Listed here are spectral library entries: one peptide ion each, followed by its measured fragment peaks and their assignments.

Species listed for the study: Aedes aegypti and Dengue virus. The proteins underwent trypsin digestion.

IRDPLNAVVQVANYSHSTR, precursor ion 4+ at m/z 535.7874
155.118[5] | 158.093[7] (y1-NH3) |
171.113[13] (internal-AV) | 171.149[10] |
175.119[11] (y1) | 182.129[13] |
183.113[20] | 186.087[17] (internal-NA) |
197.165[6] | 200.139[29] (internal-LN-CO) |
210.124[6] | 211.107[18] |
225.098[5] (internal-SH) | 228.134[66] (internal-LN) |
253.165[7] (b2-NH3) | 276.166[8] (y2) |
284.184[16] | 285.156[13] (internal-NAV) |
294.179[5] | 299.171[7] (internal-LNA) |
327.203[17] (internal-VVQ) | 355.204[17] (b6(2+)) |
356.228[6] | 363.198[29] (y3) |
368.212[18] | 382.208[8] (b7-NH3(2+)) |
385.219[26] (b3) | 390.722[16] (b7(2+)) |
396.184[4] | 397.182[6] |
417.746[8] | 432.704[9] (y7(2+)) |
468.221[18] (y8(2+)) | 482.272[17] (b4) |
500.258[25] (y4) | 517.755[15] (y9(2+)) |
519.290[7] | 564.759[7] |
567.361[15] (a5) | 572.780[21] (y10-H2O(2+)) |
573.273[29] (y10-NH3(2+)) | 581.786[6] (y10(2+)) |
587.290[51] (y5) | 595.356[34] (b5) |
631.319[10] (y11(2+)) | 650.328[8] |
667.351[5] | 709.399[56] (b6) |
750.352[37] (y6) | 752.445[47] (a7) |
763.410[6] (b7-NH3) | 780.436[100] (b7) |
834.484[6] | 847.368[6] (y7-NH3) |
851.512[27] (a8) | 862.474[7] (b8-NH3) |
864.396[40] (y7) | 879.506[36] (b8) |
918.416[7] | 935.433[90] (y8) |
946.407[7] | 978.573[7] (b9) |
1034.501[48] (y9) | 1162.564[8] (y10)
Confidence in the match: 99%